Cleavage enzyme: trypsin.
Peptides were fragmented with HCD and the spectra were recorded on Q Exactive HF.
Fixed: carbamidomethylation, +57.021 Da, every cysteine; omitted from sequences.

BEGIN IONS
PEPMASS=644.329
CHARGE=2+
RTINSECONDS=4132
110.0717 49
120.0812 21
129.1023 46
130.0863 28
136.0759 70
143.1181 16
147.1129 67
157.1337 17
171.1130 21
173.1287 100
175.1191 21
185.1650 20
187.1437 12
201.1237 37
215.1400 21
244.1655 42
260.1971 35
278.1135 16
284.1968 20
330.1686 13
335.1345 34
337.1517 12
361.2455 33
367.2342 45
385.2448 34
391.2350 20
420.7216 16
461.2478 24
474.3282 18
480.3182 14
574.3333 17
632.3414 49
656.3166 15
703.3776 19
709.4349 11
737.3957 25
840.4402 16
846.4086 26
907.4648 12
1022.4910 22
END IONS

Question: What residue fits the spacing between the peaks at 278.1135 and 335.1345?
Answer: Difference 57.0210, in line with glycine (G) (residue mass 57.0215).

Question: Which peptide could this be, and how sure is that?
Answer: YNGIHAPGSPFK (99%)

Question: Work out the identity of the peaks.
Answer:
136.0759: imm(Y)
147.1129: y(1)
110.0717: imm(H)
632.3414: y(6)
129.1023: y(1)-H2O
335.1345: b(3)
130.0863: y(1)-NH3
120.0812: imm(F)
391.2350: y(3)
703.3776: y(7)
420.7216: y(8)++
278.1135: b(2)
840.4402: y(8)
656.3166: b(6)

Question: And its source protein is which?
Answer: Calponin-homology (CH) domain-containing protein (fln-1, U4PBJ9, Caenorhabditis elegans), residues 2117 to 2128.

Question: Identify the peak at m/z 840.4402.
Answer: The peak at m/z 840.4402 comes from y(8), that is, the last 8 residues (HAPGSPFK), charge 1+.

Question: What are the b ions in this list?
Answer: b2, b3 and b6.